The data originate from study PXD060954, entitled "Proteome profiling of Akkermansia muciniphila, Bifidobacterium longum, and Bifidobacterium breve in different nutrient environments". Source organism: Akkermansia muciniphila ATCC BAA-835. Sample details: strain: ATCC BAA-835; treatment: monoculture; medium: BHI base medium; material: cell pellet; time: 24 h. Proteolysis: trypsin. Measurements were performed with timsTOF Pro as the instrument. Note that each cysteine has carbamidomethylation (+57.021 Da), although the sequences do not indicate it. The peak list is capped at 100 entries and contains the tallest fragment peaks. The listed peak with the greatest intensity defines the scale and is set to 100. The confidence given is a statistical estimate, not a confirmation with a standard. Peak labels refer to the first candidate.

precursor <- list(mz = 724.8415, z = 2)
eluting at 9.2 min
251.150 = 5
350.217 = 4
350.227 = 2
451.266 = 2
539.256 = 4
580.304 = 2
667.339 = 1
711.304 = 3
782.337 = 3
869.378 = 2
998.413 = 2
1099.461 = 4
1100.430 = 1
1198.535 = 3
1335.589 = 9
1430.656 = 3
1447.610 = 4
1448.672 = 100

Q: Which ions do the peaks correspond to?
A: 539.26 = y5, 711.30 = y7, 782.34 = y8, 869.38 = y9, 998.41 = y10, 1099.46 = y11, 1198.54 = y12, 1335.59 = y13, 251.15 = b2, 350.22 = b3, 451.27 = b4, 580.30 = b5, 667.34 = b6, 1448.67 = parent

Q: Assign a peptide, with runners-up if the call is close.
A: LHVTESAGDYGSGR
Chance of being right: 99%
Other candidates: none found